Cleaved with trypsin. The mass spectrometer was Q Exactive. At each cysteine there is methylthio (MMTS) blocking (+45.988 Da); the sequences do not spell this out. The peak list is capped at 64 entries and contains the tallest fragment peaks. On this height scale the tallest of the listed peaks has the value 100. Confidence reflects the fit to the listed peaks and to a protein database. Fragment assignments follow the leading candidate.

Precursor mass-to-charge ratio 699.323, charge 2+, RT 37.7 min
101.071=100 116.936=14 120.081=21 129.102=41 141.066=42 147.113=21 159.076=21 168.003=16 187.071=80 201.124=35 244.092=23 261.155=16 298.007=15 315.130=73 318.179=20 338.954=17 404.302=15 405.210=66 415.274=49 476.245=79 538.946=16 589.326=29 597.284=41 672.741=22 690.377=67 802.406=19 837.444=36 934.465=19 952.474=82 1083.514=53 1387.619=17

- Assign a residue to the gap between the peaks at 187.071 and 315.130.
  Taking the difference yields 128.059, in agreement with glutamine (Q), residue mass 128.059.

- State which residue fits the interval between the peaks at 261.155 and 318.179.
  The residue matching the gap of 57.024 is glycine (G), residue mass 57.021.

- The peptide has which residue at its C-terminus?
  Lysine, i.e. K.

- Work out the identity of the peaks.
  [(101.071, "Imm-Q"), (120.081, "Imm-F"), (129.102, "y1-H2O+"), (147.113, "y1+"), (159.076, "a2+"), (187.071, "b2+"), (244.092, "int. DQ"), (261.155, "y2+"), (315.130, "b3+"), (318.179, "y3+"), (405.210, "y4+"), (476.245, "y5+"), (589.326, "y6+"), (597.284, "y11-H2O++"), (690.377, "y7+"), (837.444, "y8+"), (934.465, "y9-H2O+"), (952.474, "y9+"), (1083.514, "y10+")]

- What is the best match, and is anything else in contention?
  ADQMDFTLASGNK
Probability correct: 99%
Other candidates: none close